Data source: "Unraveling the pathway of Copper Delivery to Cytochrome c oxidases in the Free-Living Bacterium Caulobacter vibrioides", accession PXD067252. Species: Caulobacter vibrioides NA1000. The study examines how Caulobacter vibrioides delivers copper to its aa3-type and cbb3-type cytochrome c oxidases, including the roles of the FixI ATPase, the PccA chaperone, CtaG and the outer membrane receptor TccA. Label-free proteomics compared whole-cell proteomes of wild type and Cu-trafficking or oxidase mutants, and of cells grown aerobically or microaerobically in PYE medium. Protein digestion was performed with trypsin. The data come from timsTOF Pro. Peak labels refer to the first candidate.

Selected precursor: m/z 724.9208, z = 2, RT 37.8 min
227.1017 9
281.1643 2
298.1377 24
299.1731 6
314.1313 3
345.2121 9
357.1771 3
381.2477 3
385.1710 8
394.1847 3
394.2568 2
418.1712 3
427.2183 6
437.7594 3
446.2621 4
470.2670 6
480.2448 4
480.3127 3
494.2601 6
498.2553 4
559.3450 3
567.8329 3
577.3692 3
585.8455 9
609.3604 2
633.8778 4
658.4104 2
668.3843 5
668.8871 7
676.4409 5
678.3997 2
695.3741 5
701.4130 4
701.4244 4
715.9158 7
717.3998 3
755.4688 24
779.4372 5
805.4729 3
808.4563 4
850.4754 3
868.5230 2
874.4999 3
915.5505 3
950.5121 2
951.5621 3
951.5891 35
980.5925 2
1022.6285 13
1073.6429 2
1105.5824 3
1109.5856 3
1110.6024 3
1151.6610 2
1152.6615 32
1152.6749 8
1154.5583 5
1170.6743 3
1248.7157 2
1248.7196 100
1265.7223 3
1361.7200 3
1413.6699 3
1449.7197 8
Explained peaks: 446.26 = y4 | 559.35 = y5 +I | 658.41 = y6 +V | 755.47 = y7 +P | 951.59 = y9 +PV | 1022.63 = y10 +A | 1151.66 = y11 +E | 1248.72 = y12 +P | 668.38 = y13^2 +S | 427.22 = b4 | 498.26 = b5 +A | 567.83 = y11-NH3^2 | 480.24 = b5-H2O | 715.92 = parent-H2O^2 | 227.10 = internal-PE | 298.14 = internal-PEA | 381.25 = internal-PVIA | 385.17 = internal-SPEA | 494.26 = internal-PEAPV | 577.37 = internal-PVPVIA | 609.36 = internal-PVIAVE | 668.89 = y13^2 isotope
Putative IDs:
1) ISPEAPVPVIAVEK (confident, 99%)
Chemical formula: C67H113N15O20; Calculated mass: 1447.8286 Da; Explained intensity: 60%; Bond coverage: 9 of 13; Protein: Bifunctional protein HldE (hldE, Q9A2C5); Order not shown by the fragments: P6-V7, A11-K14